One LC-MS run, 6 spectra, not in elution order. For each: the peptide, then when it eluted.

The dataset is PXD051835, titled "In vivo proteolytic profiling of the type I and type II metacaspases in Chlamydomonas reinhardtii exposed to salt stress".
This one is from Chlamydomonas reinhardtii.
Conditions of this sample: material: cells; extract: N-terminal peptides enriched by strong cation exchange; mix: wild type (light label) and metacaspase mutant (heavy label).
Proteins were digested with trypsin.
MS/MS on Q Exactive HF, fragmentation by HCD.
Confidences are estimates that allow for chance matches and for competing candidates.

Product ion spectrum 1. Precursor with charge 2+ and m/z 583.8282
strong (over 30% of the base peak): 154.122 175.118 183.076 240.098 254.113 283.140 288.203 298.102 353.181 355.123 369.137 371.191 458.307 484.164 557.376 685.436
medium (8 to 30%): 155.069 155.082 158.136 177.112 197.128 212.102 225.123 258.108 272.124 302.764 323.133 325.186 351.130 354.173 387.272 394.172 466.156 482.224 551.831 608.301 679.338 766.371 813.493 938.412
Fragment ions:
- 175.118: y1 +R
- 288.203: y2 +L
- 387.272: y3 +V
- 458.307: y4 +A
- 557.376: y5 +V
- 685.436: y6 +Q
- 813.493: y7 +Q
- 225.123: b2 +[Gln->pyro-Glu]-QL
- 482.224: b4 +EQ
- 197.128: a2
- 353.181: internal LEQ-H2O
- 371.191: internal LEQ
Suggested sequence: [Gln->pyro-Glu]-QLEQQVAVLR
P(correct): 99%
Other possibilities: n/a
Recorded at 120.2 min

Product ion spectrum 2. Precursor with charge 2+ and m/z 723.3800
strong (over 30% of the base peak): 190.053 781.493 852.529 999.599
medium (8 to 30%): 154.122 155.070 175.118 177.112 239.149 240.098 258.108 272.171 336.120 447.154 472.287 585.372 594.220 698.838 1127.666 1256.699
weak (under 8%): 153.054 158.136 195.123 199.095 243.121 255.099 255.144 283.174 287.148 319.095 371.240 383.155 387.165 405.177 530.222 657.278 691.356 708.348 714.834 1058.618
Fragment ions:
- 175.118: y1 +R
- 272.171: y2 +P
- 371.240: y3 +V
- 472.287: y4 +T
- 585.372: y5 +L
- 781.493: y7 +PV
- 852.529: y8 +A
- 999.599: y9 +F
- 1127.666: y10 +Q
- 1256.699: y11 +E
- 190.053: b1 +[Acetyl]-M[Oxidation]
- 319.095: b2 +E
- 447.154: b3 +Q
- 594.220: b4 +F
- 255.144: y2-NH3
- 255.099: b2-CH4SO
- 383.155: b3-CH4SO
- 530.222: b4-CH4SO
- 240.098: internal EQ-H2O
- 258.108: internal EQ
- 387.165: internal EQF-H2O
- 405.177: internal EQF
Suggested sequence: [Acetyl]-M[Oxidation]EQFAPVLTVPR
P(correct): 99%
Other possibilities: n/a
Recorded at 144.1 min

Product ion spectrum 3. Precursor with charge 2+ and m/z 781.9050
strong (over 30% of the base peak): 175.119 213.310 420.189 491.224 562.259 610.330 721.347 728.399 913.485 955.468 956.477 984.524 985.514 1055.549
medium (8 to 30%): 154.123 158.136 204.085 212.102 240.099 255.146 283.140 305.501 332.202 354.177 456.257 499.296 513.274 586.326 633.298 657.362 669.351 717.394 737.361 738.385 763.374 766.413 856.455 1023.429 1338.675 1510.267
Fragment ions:
- 175.119: y1 +R
- 499.296: y5
- 586.326: y6 +S
- 657.362: y7 +A
- 728.399: y8 +A
- 856.455: y10 +GA
- 913.485: y11 +G
- 984.524: y12 +A
- 1055.549: y13 +A
- 669.351: y17++
- 420.189: b5-NH3
- 491.224: b6-NH3
- 562.259: b7-NH3
- 633.298: b8-NH3
- 212.102: internal PGG
- 283.140: internal PGGA
- 354.177: internal PGGAA
Suggested sequence: QPPGGAAAGGAAASGPVAR
P(correct): 99%
Other possibilities: n/a
Recorded at 65.3 min

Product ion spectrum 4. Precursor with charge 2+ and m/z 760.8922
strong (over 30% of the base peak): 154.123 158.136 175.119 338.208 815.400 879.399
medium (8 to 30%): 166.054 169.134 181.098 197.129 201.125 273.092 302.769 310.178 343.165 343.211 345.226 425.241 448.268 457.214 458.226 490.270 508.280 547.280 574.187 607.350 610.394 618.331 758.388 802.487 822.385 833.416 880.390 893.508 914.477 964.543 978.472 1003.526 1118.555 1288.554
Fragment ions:
- 175.119: y1 +R
- 345.226: y3 +AV
- 547.280: y5 +SD
- 618.331: y6 +A
- 822.385: y8 +GM[Oxidation]
- 879.399: y9 +G
- 978.472: y10 +V
- 758.388: y8-CH4SO
- 815.400: y9-CH4SO
- 914.477: y10-CH4SO
- 338.208: b3-NH3
- 425.241: b4-NH3
Suggested sequence: QLLSTVGGM[Oxidation]ASDAVR
P(correct): 99%
Other possibilities: n/a
Recorded at 121.8 min

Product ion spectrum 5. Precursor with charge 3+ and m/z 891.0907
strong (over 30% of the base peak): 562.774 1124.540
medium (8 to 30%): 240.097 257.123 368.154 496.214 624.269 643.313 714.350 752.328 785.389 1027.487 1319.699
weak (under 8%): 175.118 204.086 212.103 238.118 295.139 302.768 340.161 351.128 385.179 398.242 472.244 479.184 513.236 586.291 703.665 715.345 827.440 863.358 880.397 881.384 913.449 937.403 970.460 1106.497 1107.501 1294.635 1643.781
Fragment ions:
- 175.118: y1 +R
- 472.244: y4 +PAE
- 586.291: y6 +GG
- 643.313: y7 +G
- 714.350: y8 +A
- 785.389: y9 +A
- 913.449: y10 +Q
- 970.460: y11 +G
- 1027.487: y12 +G
- 1124.540: y13 +P
- 562.774: y13++
- 1294.635: y15 +GL
- 240.097: b2 +[Gln->pyro-Glu]-QQ
- 368.154: b3 +Q
- 496.214: b4 +Q
- 624.269: b5 +Q
- 752.328: b6 +Q
- 880.397: b7 +Q
- 937.403: b8 +G
- 1107.501: y13-NH3
- 351.128: b3-NH3
- 479.184: b4-NH3
- 863.358: b7-NH3
- 212.103: a2
- 340.161: a3
- 257.123: internal QQ
- 385.179: internal QQQ
- 513.236: internal QQQQ
Suggested sequence: [Gln->pyro-Glu]-QQQQQQQGGGAGPTGLPGGQAAGGGPAER
P(correct): 99%
Other possibilities: n/a
Recorded at 72.6 min

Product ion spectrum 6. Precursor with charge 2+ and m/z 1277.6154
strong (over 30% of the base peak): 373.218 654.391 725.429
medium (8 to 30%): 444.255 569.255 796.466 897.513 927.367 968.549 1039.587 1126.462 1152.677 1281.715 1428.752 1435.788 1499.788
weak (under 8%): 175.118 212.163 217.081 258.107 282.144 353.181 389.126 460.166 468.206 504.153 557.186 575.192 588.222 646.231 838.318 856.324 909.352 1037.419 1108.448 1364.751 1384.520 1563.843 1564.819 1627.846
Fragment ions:
- 175.118: y1 +R
- 373.218: y3 +PT
- 444.255: y4 +A
- 654.391: y6 +PL
- 725.429: y7 +A
- 796.466: y8 +A
- 897.513: y9 +T
- 968.549: y10 +A
- 1039.587: y11 +A
- 1152.677: y12 +L
- 1281.715: y13 +E
- 1428.752: y14 +M[Oxidation]
- 1499.788: y15 +A
- 1627.846: y16 +Q
- 282.144: b3 +[Gln->pyro-Glu]-QVA
- 353.181: b4 +A
- 468.206: b5 +D
- 569.255: b6 +T
- 856.324: b9 +GDD
- 927.367: b10 +A
- 1126.462: b12 +QA
- 1364.751: y14-CH4SO
- 1435.788: y15-CH4SO
- 1563.843: y16-CH4SO
- 838.318: b9-H2O
- 909.352: b10-H2O
- 1037.419: b11-H2O
- 1108.448: b12-H2O
- 1384.520: b14-H2O
- 217.081: internal DT
- 258.107: internal AAD
- 389.126: internal DTGD
Suggested sequence: [Gln->pyro-Glu]-QVAADTGDDAQAM[Oxidation]ELAATAAPLAPTR
P(correct): 99%
Other possibilities: n/a
Recorded at 133.6 min